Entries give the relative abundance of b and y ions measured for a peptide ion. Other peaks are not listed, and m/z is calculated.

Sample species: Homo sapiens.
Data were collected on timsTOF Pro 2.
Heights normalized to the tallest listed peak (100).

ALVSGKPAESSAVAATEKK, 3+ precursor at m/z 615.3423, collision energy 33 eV
371.229;88 "b4"
549.793;100 "b12^2+"
576.335;45 "y5"
644.841;100 "y13^2+"
647.372;79 "y6"
746.441;91 "y7"
780.915;74 "y16^2+"
817.478;19 "y8"
853.478;19 "b9"
904.510;76 "y9"
1288.674;19 "y13"

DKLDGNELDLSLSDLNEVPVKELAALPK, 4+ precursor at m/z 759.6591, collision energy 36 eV
244.166;43 "y2"
357.213;9 "b3"
357.250;47 "y3"
386.677;18 "b7^2+"
428.287;10 "y4"
443.219;14 "b8^2+"
472.240;33 "b4"
499.324;23 "y5"
500.733;43 "b9^2+"
533.337;65 "y10^2+"
582.871;34 "y11^2+"
600.791;64 "b11^2+"
612.408;8 "y6"
643.305;20 "b6"
647.392;35 "y12^2+"
704.414;35 "y13^2+"
741.451;22 "y7"
760.956;75 "y14^2+"
772.347;30 "b7"
818.469;19 "y15^2+"
861.985;42 "y16^2+"
869.545;8 "y8"
885.431;19 "b8"
918.527;55 "y17^2+"
962.044;47 "y18^2+"
1000.458;100 "b9"
1018.586;36 "y19^2+"
1065.667;74 "y10"
1076.099;20 "y20^2+"
1113.542;41 "b10"
1132.641;9 "y21^2+"
1164.735;21 "y11"
1197.162;11 "y22^2+"
1200.574;39 "b11"
1293.778;22 "y12"
1515.717;39 "b14"

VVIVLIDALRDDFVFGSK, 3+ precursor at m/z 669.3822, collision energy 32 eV
199.144;27 "b2"
291.166;32 "y3"
312.228;24 "b3"
438.235;12 "y4"
524.381;100 "b5"
627.828;82 "y11^2+"
684.372;11 "y6"
741.883;39 "y13^2+"
798.425;71 "y14^2+"
847.959;66 "y15^2+"
904.501;30 "y16^2+"
954.035;46 "y17^2+"